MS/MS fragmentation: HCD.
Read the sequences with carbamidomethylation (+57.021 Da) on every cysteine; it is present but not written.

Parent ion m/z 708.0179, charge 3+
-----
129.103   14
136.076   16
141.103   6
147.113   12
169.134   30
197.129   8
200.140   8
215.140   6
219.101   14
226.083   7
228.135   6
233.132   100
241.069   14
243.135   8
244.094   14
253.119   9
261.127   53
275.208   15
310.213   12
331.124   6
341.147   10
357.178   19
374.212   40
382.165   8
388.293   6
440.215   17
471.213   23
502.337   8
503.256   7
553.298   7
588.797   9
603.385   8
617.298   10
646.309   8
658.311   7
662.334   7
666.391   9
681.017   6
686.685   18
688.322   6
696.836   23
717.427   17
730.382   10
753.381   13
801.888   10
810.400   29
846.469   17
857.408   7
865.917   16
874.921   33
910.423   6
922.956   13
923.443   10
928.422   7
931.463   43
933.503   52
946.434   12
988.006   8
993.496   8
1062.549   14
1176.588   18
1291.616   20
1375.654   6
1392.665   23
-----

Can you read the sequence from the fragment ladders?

The precursor appears at m/z 708.0179 with charge 3+; its neutral mass is 2121.032 Da.

In the y series, reading runs from the C-terminus and begins at water plus a proton (19.018):
y1 147.113: +128.095 = K
y2 275.208: +128.095 = K
y3 388.293: +113.085 = L/I
y4 502.337: +114.044 = N
y5 603.385: +101.048 = T
y6 717.427: +114.042 = N
y7 846.469: +129.042 = E
y8 933.503: +87.034 = S
y9 1062.549: +129.046 = E
y10 1176.588: +114.039 = N
y11 1291.616: +115.028 = D
y12 1392.665: +101.049 = T
Whole peptide (MH+) minus the last y ion: 729.37 = unidentified residues

The b ladder begins at 1.007 (a proton) and is read from the N-terminus:
b2 261.127: +260.120 = maybe L/I + M(+15.99), or P + Y; order not shown
b3 374.212: +113.085 = L/I
b4 503.256: +129.044 = E
b5 617.298: +114.042 = N
b6 730.382: +113.084 = L/I

What the steps support is <260.120>LENLTDNESENTNLKK; they leave the rest open. Leu and Ile weigh the same, so both are written L.

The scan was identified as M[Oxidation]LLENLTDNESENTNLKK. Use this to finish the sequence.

M[Oxidation]L accounts for the 260.120 gap (calc. 260.119).
Whole peptide: calculated 2121.026 Da, measured 2121.032.

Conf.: near certain
Fragment ions: 129.103 -> y1-H2O, 147.113 -> y1, 197.129 -> b2-CH4SO, 200.140 -> internal-NL-CO, 215.140 -> internal-LT, 226.083 -> internal-EN-H2O, 228.135 -> internal-NL, 233.132 -> a2, 243.135 -> internal-LE, 244.094 -> internal-EN, 261.127 -> b2, 275.208 -> y2, 310.213 -> b3-CH4SO, 331.124 -> internal-TDN, 357.178 -> internal-LEN, 374.212 -> b3, 388.293 -> y3, 502.337 -> y4, 503.256 -> b4, 553.298 -> b5-CH4SO, 588.797 -> y10++, 603.385 -> y5, 617.298 -> b5, 646.309 -> y11++, 686.685 -> precursor-CH4SO+++, 688.322 -> y12-NH3++, 696.836 -> y12++, 717.427 -> y6, 730.382 -> b6, 753.381 -> y13++, 801.888 -> y14-NH3++, 810.400 -> y14++, 846.469 -> y7, 865.917 -> y15-H2O++, 874.921 -> y15++, 922.956 -> y16-NH3++, 931.463 -> y16++, 933.503 -> y8, 988.006 -> y17++, 1062.549 -> y9, 1176.588 -> y10, 1291.616 -> y11, 1392.665 -> y12